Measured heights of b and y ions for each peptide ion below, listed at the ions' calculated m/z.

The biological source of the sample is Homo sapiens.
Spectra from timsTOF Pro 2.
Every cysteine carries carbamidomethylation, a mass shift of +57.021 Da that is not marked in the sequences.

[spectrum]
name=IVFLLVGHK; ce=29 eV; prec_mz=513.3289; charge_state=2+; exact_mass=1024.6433
Ion m/z, Abundance, Ion
213.16, 645, b2
341.19, 589, y3
360.23, 455, b3
440.26, 410, y4
473.31, 421, b4
553.35, 999, y5
666.43, 573, y6
813.50, 926, y7
879.55, 281, b8
912.57, 651, y8

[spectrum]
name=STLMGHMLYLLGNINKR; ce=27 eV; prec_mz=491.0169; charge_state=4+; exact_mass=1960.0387
Ion m/z, Abundance, Ion
417.26, 749, y3
530.34, 346, y4
545.82, 999, y9^2
644.38, 459, y5
701.41, 693, y6
814.49, 758, y7
886.99, 926, y15^2

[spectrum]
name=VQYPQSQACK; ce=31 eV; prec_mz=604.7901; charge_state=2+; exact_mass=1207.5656
Ion m/z, Abundance, Ion
228.13, 376, b2
307.14, 288, y2
391.20, 320, b3
488.25, 26, b4
506.24, 271, y4
593.27, 335, y5
721.33, 122, y6
818.38, 999, y7
981.45, 312, y8
1109.50, 108, y9

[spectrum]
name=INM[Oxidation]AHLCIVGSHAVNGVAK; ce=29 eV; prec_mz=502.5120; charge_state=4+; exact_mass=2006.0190
Ion m/z, Abundance, Ion
375.17, 999, b3
587.35, 512, y6
656.35, 878, y13^2
658.39, 551, y7
712.89, 903, y14^2
781.42, 967, y15^2
795.45, 493, y8
856.38, 205, b7
882.48, 435, y9
890.45, 659, y17^2
939.50, 468, y10
1151.65, 570, y12

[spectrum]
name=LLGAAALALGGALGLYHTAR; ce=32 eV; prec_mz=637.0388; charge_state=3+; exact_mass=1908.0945
Ion m/z, Abundance, Ion
497.31, 472, b6
558.30, 583, y11^2
647.33, 694, y5
681.43, 786, b8
706.90, 194, y14^2
817.43, 999, y7
930.52, 611, y8
1058.57, 666, y10
1115.60, 259, y11
1228.68, 194, y12

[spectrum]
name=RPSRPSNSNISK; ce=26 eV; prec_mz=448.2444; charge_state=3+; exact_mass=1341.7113
Ion m/z, Abundance, Ion
234.14, 809, y2
498.75, 892, b9^2
555.29, 999, b10^2
593.81, 438, y11^2
598.81, 949, b11^2
749.38, 735, y7
795.42, 875, b7

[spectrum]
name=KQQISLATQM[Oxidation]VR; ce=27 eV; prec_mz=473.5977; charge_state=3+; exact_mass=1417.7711
Ion m/z, Abundance, Ion
257.16, 780, b2
385.22, 468, b3
498.30, 819, b4
549.28, 679, y4
585.34, 617, b5
650.33, 632, y5
698.42, 812, b6
721.37, 343, y6
769.46, 999, b7
834.45, 991, y7

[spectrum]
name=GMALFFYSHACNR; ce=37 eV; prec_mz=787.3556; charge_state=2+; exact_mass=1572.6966
Ion m/z, Abundance, Ion
260.11, 772, b3
373.19, 433, b4
449.19, 227, y3
520.23, 375, y4
520.26, 465, b5
657.29, 656, y5
667.33, 539, b6
744.32, 999, y6
830.39, 206, b7
907.38, 444, y7
1054.45, 666, y8
1054.48, 312, b9
1125.52, 196, b10
1385.64, 259, y11

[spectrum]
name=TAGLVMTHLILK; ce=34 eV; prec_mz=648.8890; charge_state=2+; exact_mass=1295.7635
Ion m/z, Abundance, Ion
230.11, 999, b3
260.20, 827, y2
373.28, 325, y3
442.27, 770, b5
486.36, 197, y4
623.42, 662, y5
674.35, 522, b7
724.47, 694, y6
811.41, 763, b8
855.51, 903, y7
954.58, 528, y8
1037.58, 592, b10
1124.69, 286, y10
1150.67, 395, b11

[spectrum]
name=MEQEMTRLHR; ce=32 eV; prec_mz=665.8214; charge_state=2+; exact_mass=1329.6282
Ion m/z, Abundance, Ion
389.15, 633, b3
518.19, 733, b4
813.45, 175, y6
942.49, 999, y7
1070.55, 566, y8
1156.52, 483, b9
1199.59, 475, y9